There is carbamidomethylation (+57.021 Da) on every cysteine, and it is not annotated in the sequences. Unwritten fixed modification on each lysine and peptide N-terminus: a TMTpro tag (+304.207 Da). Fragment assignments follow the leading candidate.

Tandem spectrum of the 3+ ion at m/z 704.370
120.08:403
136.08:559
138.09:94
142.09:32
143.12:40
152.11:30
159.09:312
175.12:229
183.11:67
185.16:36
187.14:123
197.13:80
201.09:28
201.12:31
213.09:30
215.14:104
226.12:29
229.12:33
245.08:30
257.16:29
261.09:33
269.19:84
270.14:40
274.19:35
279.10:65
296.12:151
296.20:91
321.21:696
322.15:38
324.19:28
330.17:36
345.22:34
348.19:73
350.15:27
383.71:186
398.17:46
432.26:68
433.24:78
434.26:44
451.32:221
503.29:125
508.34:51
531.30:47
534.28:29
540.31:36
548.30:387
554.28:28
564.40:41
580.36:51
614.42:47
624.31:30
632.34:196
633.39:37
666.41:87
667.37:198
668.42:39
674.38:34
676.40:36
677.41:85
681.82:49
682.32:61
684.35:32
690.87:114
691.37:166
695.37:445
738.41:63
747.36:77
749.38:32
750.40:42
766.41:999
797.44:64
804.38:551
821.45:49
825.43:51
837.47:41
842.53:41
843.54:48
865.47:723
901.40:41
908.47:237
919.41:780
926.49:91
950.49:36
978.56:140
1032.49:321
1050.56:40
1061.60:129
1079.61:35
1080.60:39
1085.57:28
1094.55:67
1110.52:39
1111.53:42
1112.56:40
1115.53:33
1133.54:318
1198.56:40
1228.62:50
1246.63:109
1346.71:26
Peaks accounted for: y1 175.12, y2 274.19, y3 345.22, y4 432.26, y5 503.29, y6 632.34, y7 747.36, y8 804.38, y9 919.41, y10 1032.49, y11 1133.54, y12 1246.63, b1 434.26, b2 548.30, b3 695.37, b4 766.41, b5 865.47, b6 978.56, b7 1079.61, y2-NH3 257.16, y9-H2O 901.40, y11-H2O 1115.53, y12-H2O 1228.62, b4-NH3 749.38, b7-H2O 1061.60, a3 667.37, a4 738.41, a5 837.47, internal LT-CO 187.14, internal LT-H2O 197.13, internal EA 201.09, internal ID-CO 201.12, internal LT 215.14, internal ID 229.12, internal DE 245.08, internal TID 330.17, immonium F 120.08, b7 isotope 1080.60
What it could be:
- ENFAVLTIDGDEASAVR [99%]
PTMs: only the fixed ones
Intensity explained: 58%
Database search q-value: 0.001
Protein match: Contactin-associated protein-like 2 (Cntnap2, Q9CPW0)
Taxon: Mus musculus
Measured neutral mass: 2110.088 Da

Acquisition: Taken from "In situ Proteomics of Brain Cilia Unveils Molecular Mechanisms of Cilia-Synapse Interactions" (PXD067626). Material from Mus musculus was analysed. The sample: extract: streptavidin-enriched biotinylated proteins; fraction: fraction 3. Proteolysis: trypsin. Peptide fragmentation: HCD.